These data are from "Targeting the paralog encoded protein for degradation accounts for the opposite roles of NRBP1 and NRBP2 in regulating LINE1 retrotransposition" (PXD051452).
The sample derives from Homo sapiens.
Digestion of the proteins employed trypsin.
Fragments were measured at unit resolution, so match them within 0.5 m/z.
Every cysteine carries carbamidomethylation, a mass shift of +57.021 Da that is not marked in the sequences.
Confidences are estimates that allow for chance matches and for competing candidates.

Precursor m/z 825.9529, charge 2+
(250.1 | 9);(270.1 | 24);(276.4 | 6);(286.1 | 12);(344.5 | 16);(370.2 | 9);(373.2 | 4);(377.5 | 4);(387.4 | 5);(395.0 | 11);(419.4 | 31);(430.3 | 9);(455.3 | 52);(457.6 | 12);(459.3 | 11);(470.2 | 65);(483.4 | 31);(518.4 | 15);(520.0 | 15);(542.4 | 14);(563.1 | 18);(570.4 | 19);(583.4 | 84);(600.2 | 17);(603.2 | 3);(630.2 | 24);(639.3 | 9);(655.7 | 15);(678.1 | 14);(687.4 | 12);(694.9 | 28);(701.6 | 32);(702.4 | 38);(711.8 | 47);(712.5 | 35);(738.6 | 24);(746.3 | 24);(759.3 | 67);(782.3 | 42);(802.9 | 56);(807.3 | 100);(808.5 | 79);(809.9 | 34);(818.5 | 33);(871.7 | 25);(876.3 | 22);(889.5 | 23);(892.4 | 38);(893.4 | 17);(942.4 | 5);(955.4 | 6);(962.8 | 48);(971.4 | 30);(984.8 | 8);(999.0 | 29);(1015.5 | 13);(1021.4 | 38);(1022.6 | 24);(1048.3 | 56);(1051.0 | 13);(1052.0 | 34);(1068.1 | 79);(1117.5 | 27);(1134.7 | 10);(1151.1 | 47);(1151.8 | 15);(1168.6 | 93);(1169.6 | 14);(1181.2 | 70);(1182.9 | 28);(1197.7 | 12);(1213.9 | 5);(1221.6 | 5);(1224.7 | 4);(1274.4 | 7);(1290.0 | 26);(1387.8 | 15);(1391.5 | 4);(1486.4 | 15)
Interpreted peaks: 370.2 b3, 373.2 y3, 470.2 y4, 483.4 b4, 583.4 y5, 630.2 b5, 759.3 b6, 892.4 y8, 893.4 y8 13C, 955.4 b8, 1021.4 y9, 1168.6 y10, 1169.6 y10 13C
Peptide call: (+26)-LDDIFEPVLIPEPK [more likely than not]
Observed mass: 1649.891 Da